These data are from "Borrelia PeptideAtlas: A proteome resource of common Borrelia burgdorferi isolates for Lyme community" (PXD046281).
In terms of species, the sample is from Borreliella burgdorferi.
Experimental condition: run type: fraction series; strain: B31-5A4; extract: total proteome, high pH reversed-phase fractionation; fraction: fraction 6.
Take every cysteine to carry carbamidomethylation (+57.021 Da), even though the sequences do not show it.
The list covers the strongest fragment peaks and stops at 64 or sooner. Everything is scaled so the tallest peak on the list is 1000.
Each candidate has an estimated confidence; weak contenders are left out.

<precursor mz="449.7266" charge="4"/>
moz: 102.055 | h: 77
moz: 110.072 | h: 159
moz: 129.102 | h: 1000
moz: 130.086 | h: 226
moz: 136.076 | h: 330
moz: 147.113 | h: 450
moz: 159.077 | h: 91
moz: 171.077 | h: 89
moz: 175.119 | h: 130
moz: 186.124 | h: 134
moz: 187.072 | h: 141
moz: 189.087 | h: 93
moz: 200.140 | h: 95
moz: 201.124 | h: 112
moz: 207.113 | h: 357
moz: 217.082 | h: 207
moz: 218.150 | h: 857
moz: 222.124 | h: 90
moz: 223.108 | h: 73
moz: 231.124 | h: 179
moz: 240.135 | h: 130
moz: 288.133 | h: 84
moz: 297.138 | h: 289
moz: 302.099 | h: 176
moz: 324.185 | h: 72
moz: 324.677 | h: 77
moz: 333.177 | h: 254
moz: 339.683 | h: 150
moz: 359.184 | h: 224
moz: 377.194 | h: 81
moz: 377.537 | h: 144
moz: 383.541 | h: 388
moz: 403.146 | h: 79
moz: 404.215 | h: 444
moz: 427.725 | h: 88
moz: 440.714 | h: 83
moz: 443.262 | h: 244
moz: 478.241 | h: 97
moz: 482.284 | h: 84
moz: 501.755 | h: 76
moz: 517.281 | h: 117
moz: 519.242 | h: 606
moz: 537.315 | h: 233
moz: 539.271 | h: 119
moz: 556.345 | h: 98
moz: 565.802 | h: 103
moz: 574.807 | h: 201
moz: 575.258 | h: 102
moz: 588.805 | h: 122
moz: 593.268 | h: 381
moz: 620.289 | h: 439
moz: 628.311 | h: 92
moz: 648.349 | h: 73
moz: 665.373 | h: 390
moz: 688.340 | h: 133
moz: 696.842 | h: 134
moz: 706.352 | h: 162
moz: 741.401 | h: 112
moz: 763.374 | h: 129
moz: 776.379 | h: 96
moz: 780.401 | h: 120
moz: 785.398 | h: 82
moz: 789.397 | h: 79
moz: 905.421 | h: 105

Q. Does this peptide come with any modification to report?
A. The answer is yes: cyclisation to pyroglutamate on the N-terminus.

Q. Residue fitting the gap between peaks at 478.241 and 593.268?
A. The gap amounts to 115.027; the matching residue is aspartate (D) at residue mass 115.027.

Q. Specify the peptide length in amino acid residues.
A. Residues: 17.

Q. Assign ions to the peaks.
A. {"y1-18": 129.102, "y2": 218.150, "y5": 519.242, "y1": 147.113, "y4": 404.215, "y6": 620.289, "b5": 593.268, "b5(2+)": 297.138, "y3": 333.177, "y1-17": 130.086, "b3-18": 359.184, "int(TD)": 217.082, "int(DAD)": 302.099, "b6": 706.352, "H immonium": 110.072, "int(EG)": 187.072, "b13(2+)": 696.842, "int(GK)": 186.124, "b6-18": 688.340, "b2": 240.135, "b7": 763.374, "b11(2+)": 588.805, "b10(2+)": 539.271, "y2-17": 201.124, "y9": 905.421, "b5-18": 575.258, "b4": 478.241, "y8": 776.379, "y2-18": 200.140, "int(TD-28)": 189.087, "int(EG-28)": 159.077, "b2-18": 222.124, "b5-18(2+)": 288.133, "b3": 377.194, "int(TDAD)": 403.146, "E immonium": 102.055, "b9-18(2+)": 501.755, "b2-17": 223.108}

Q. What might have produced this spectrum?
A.
#1 [Glu->pyro-Glu]-EKHTDLGKEGVTDADAK | 0.99

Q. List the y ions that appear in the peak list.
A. y1, y2, y3, y4, y5, y6, y8 and y9.

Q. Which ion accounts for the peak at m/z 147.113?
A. You are looking at y1 at m/z 147.113, which corresponds to the last residue (K), charge 1+.

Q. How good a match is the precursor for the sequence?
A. m/z calculated: 449.7260. Resulting error: +1.4 ppm.

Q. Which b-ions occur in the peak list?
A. b2, b3, b4, b5, b6, b7, b10, b11 and b13.